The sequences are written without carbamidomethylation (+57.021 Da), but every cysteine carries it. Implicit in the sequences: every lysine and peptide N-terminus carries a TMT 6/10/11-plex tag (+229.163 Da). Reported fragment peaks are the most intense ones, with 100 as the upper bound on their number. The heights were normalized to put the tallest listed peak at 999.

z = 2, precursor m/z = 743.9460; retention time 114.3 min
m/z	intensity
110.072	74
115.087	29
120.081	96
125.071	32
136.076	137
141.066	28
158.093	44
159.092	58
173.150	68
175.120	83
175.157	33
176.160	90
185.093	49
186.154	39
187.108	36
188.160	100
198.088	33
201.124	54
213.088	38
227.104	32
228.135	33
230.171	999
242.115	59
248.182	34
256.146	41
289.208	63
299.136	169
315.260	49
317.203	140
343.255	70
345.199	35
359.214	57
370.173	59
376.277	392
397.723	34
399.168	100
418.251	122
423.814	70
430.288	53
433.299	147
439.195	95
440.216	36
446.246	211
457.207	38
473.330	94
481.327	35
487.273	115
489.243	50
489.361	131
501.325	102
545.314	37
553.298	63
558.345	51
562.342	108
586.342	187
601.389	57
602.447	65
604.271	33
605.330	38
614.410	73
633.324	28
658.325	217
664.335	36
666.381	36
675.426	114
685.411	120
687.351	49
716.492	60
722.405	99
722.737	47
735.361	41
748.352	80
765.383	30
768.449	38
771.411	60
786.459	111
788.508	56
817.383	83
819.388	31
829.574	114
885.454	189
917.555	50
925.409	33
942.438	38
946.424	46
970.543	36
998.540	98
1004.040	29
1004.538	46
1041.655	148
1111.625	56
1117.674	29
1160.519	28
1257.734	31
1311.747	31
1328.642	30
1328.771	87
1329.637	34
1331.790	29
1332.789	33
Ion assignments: cleaved tag 230.171, y1 376.277, b4 658.325, b2 446.246, b6 885.454, y7 1041.655, b1 317.203, y2 489.361, a2 418.251, y5 829.574, b7 998.540, y3 602.447, a1 289.208, int PDLNI 553.298, y4 716.492, b5 771.411, b8 1111.625, int PDLNIL 666.381, a7 970.543, int PDLN 440.216
Best candidate: SEPDLNILK, secure, 99%
Mass error: -2.3 ppm; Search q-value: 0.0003; Source protein: Acetyl-CoA carboxylase (ACC1, Q00955); Residues: 1065-1073; Organism: Saccharomyces cerevisiae

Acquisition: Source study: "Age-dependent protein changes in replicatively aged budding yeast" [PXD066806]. Sample organism: Saccharomyces cerevisiae. Experimental condition: strain: BY4743 (diploid); material: isolated nuclei. Peptides were generated by digestion with trypsin. Acquisition instrument: Q Exactive.